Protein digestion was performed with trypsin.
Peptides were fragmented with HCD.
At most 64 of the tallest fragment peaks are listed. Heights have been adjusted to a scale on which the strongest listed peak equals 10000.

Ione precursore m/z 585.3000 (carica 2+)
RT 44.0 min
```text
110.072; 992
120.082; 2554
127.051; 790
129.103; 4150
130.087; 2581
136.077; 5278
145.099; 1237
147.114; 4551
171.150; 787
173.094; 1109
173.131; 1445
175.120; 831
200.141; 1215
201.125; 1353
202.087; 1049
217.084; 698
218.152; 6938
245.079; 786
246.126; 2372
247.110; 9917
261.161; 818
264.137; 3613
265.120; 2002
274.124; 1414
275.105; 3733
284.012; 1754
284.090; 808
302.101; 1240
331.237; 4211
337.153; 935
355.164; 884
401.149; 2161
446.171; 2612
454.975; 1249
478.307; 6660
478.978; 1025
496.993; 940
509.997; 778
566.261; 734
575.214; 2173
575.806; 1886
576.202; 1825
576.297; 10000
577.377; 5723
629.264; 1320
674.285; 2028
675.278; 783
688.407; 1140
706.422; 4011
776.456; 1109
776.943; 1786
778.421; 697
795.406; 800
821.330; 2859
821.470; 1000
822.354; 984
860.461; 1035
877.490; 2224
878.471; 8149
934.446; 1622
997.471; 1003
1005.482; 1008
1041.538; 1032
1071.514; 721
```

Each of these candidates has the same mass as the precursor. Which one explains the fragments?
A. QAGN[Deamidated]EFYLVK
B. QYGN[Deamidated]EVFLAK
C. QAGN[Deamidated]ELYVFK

B fits best. b and y ions with a match: 2 for A, 8 for B and 2 for C.

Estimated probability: 99%
Peak annotations:
- immonium F, 120.082
- y1-H2O+, 129.103
- y1-NH3+, 130.087
- immonium Y, 136.077
- y1+, 147.114
- y2-H2O+, 200.141
- y2-NH3+, 201.125
- int. N[Deamidated]E-CO, 217.084
- y2+, 218.152
- int. N[Deamidated]E, 245.079
- int. FL, 261.161
- a2+, 264.137
- b2-H2O+, 274.124
- b2-NH3+, 275.105
- int. GN[Deamidated]E-H2O, 284.090
- int. GN[Deamidated]E, 302.101
- y3+, 331.237
- b4-H2O+, 446.171
- y4+, 478.307
- b5-H2O+, 575.214
- b5-NH3+, 576.202
- parent-H2O++, 576.297
- y5+, 577.377
- b6-H2O+, 674.285
- y6-H2O+, 688.407
- y6+, 706.422
- y8-H2O+, 860.461
- y8+, 878.471
- b8-H2O+, 934.446
- b9-H2O+, 1005.482
- y9+, 1041.538